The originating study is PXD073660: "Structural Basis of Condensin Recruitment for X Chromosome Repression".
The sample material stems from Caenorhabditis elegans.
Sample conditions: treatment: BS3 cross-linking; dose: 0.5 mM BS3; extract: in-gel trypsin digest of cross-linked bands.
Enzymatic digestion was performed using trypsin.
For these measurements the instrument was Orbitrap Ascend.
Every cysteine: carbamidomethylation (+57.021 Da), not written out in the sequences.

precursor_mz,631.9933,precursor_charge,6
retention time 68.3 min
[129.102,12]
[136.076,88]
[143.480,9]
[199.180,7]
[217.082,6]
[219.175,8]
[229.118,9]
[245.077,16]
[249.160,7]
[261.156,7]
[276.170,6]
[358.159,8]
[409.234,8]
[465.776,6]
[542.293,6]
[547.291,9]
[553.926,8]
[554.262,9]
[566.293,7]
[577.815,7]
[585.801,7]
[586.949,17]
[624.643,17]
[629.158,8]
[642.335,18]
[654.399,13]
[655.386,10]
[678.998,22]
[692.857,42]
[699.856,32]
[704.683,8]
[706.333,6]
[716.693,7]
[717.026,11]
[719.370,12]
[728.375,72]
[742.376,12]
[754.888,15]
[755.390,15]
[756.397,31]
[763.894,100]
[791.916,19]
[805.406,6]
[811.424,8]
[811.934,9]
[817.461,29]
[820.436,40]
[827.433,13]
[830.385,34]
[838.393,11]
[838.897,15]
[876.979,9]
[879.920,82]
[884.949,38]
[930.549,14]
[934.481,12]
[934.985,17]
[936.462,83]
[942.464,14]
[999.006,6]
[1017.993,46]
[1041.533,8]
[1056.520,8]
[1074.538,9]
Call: AM(+15.99)NGVTEKDRPSVEEVIYLLAATELVHVDSDKNK (prob. 90%)
Modified residues: oxidation on M2
Chemical formula: C163H268N44O57S
Calculated monoisotopic mass: 3785.9146 Da
Share of listed intensity explained: 70%
Cleavages seen: 15 of 33
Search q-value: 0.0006
Species: Caenorhabditis elegans
Measured neutral mass: 3785.916 Da
What each peak is:
261.16 y2
706.33 y6
805.41 y7
942.46 y8
1041.53 y9
577.82 y10++
642.34 y11++
692.86 y12++
728.38 y13++
763.89 y14++
820.44 y15++
547.29 y15+++
876.98 y16++
830.39 b15++
553.93 b15+++
879.92 b16++
586.95 b16+++
936.46 b17++
624.64 b17+++
1017.99 b18++
679.00 b18+++
1074.54 b19++
716.69 b19+++
129.10 y1-H2O
719.37 y13-H2O++
754.89 y14-H2O++
811.42 y15-H2O++
629.16 precursor-NH3^6
229.12 internal VE
358.16 internal VEE
136.08 immonium Y
554.26 b15+++ iso1
717.03 b19+++ iso1
755.39 y14-H2O++ iso1
811.93 y15-H2O++ iso1